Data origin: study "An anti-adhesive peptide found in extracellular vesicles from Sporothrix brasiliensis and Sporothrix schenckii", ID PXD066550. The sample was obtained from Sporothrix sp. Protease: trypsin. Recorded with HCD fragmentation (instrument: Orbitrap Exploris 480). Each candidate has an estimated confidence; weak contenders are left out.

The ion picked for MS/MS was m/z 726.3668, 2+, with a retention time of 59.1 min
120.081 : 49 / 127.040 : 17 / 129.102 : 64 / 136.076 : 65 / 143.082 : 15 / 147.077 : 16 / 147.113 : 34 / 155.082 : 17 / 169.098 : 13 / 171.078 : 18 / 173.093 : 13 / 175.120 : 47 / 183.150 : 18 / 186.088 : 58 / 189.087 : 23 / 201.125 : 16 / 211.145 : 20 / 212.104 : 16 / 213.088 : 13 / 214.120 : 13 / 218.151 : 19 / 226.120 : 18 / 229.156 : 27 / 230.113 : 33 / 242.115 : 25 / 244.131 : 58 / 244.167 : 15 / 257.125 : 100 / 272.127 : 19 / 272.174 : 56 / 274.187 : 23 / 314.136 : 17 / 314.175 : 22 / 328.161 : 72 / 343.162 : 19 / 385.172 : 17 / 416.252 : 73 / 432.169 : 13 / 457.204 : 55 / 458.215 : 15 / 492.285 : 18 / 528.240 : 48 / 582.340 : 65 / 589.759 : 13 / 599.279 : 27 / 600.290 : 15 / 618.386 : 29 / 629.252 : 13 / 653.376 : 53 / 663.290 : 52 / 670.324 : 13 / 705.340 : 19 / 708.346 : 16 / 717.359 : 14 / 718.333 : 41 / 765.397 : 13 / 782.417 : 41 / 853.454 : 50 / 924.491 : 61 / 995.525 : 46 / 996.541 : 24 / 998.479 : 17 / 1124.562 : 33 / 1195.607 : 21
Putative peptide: (+43.01)-AAAAEAAAEAPNVPR 90%
Elemental formula: C60H98N20O22; Calculated mass: 1450.7165 Da; Error: +1.8 ppm; Bonds covered: 11 of 14; Precursor neutral mass: 1450.719 Da; Stretches of unproven order: A1-A2, P11-V13
Peak assignments: internal-AA at 143.08; internal-AP at 169.10; y1 at 175.12; b2 at 186.09; internal-PN at 212.10; internal-NV at 214.12; b3 at 257.13; y2 at 272.17; b4 at 328.16; internal-AAAE at 343.16; b5 at 457.20; b6 at 528.24; y5 at 582.34; b7 at 599.28; y6 at 653.38; b8 at 670.32; precursor-H2O²⁺ at 717.36; y7-NH3 at 765.40; y7 at 782.42; y8 at 853.45; y9 at 924.49; y10 at 995.53; y11 at 1124.56; y12 at 1195.61